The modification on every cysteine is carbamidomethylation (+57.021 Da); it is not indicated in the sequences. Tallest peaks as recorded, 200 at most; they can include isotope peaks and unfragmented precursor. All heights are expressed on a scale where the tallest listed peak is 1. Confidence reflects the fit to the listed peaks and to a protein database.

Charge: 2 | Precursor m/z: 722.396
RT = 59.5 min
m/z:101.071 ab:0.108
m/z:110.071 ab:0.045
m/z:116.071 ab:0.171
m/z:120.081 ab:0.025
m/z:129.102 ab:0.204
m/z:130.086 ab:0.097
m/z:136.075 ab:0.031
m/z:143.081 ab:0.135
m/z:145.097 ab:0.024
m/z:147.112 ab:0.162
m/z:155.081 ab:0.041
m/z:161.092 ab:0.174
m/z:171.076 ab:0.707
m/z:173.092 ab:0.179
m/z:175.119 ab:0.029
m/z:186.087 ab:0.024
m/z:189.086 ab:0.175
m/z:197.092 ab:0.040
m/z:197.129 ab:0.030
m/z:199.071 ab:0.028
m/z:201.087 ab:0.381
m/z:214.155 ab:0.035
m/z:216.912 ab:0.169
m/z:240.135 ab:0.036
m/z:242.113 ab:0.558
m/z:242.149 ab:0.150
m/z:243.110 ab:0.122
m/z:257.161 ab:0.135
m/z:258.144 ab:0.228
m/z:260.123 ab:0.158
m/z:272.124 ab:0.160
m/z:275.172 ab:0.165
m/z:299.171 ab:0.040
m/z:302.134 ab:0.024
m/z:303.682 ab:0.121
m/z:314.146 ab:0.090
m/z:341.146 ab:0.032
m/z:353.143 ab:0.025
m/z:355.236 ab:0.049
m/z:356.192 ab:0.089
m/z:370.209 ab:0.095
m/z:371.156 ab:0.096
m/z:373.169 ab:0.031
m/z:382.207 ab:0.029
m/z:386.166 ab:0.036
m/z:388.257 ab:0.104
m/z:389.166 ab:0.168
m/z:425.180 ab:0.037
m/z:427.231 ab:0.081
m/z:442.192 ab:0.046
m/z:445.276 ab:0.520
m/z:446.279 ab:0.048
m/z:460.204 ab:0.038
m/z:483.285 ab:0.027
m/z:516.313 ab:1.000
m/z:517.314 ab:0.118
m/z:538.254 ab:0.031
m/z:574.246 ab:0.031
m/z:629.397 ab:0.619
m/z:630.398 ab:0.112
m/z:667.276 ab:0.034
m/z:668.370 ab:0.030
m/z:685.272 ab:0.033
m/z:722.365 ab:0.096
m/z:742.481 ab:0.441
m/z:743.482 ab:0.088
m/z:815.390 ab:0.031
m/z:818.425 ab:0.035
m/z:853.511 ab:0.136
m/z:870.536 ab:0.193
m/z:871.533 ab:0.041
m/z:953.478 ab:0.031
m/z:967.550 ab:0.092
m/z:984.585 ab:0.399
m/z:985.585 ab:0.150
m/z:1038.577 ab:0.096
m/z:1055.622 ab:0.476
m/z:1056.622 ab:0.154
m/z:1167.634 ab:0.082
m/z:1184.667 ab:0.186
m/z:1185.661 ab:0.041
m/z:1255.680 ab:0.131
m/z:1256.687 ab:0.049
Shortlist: {"STAEANQLIAGLQK": 0.99}
Modifications: none
Monoisotopic mass: 1442.7729 Da
From protein: Alanine racemase (alr, Q8DSF4)
Species: Streptococcus mutans
Neutral mass: 1442.777 Da
What each peak is:
101.071 → Q immonium
129.102 → y1-H2O
130.086 → y1-NH3
145.097 → int TA-CO
147.112 → y1
155.081 → int TA-H2O
161.092 → a2
171.076 → b2-H2O
173.092 → int TA
186.087 → int AN
189.086 → b2
201.087 → int AE
214.155 → int QL-CO
242.113 → b3-H2O
242.149 → int QL
243.110 → int NQ
257.161 → y2-H2O
258.144 → y2-NH3
260.123 → b3
272.124 → int AEA
275.172 → y2
299.171 → int GLQ
302.134 → int TAE
314.146 → int ANQ
355.236 → int QLI
356.192 → int NQL
370.209 → int AGLQ
371.156 → b4-H2O
373.169 → int TAEA
386.166 → int AEAN
388.257 → y3
389.166 → b4
427.231 → int ANQL
442.192 → b5-H2O
445.276 → y4
446.279 → y4 M+1
460.204 → b5
516.313 → y5
517.314 → y5 M+1
574.246 → b6
629.397 → y6
630.398 → y6 M+1
685.272 → b7-NH3
742.481 → y7
743.482 → y7 M+1
815.390 → b8
853.511 → y8-NH3
870.536 → y8
871.533 → y8 M+1
967.550 → y9-NH3
984.585 → y9
985.585 → y9 M+1
1038.577 → y10-NH3
1055.622 → y10
1056.622 → y10 M+1
1167.634 → y11-NH3
1184.667 → y11
1185.661 → y11 M+1
1255.680 → y12
1256.687 → y12 M+1

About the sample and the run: Sample species: Streptococcus mutans serotype C. The sample: material: cytoplasmic membrane; medium: Terleckyj defined medium; genotype: wild type. Proteins were subjected to digestion with trypsin. What were the spectra measured on? Q Exactive HF.